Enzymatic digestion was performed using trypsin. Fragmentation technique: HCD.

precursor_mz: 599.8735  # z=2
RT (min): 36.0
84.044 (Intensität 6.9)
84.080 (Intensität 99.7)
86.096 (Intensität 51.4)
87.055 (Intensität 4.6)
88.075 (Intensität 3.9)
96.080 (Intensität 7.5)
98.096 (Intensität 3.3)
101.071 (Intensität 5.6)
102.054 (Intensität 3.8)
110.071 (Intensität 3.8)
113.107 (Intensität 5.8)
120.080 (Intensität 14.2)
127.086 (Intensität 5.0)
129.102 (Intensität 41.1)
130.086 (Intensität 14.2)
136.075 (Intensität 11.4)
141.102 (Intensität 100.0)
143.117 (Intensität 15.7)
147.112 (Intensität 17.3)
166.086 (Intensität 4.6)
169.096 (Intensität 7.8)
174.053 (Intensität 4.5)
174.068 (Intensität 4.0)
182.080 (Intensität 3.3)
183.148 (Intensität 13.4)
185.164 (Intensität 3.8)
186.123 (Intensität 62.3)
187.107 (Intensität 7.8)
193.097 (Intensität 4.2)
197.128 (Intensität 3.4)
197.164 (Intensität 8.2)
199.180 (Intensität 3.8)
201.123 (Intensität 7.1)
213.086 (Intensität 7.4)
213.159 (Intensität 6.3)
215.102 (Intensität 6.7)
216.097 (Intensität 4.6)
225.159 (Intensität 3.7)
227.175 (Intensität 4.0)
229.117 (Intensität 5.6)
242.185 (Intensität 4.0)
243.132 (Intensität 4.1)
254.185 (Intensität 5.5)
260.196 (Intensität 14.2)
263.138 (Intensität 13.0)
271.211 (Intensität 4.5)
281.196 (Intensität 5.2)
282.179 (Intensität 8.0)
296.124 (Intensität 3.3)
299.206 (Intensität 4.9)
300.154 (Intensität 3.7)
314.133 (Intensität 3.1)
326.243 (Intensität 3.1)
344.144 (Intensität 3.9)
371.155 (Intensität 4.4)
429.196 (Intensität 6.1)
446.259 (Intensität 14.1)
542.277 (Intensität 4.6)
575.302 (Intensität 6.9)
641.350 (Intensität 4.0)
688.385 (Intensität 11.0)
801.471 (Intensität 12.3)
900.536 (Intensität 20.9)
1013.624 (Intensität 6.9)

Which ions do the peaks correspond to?
y1 +K	147.112
y2 +L	260.196
y4 +GE	446.259
y5 +E	575.302
y6 +L	688.385
y7 +I	801.471
y8 +V	900.536
y9 +L	1013.624
b1 +[Carbamidomethyl]-K	186.123
b2 +L	299.206
y1-H2O	129.102
y1-NH3	130.086
y2-H2O	242.185
b2-H2O	281.196
b2-NH3	282.179
a2	271.211
LEG internal	300.154
LVI internal	326.243
LEGE internal	429.196
E-H2O immonium	84.044
K-NH3 immonium	84.080
L/I immonium	86.096
E immonium	102.054

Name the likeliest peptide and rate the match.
{"[Carbamidomethyl]-KLVILEGELK": 0.85, "anything else": 0.15}

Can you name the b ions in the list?
b1 and b2.

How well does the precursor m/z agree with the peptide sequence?
Computed m/z 599.8739, giving -0.7 ppm error.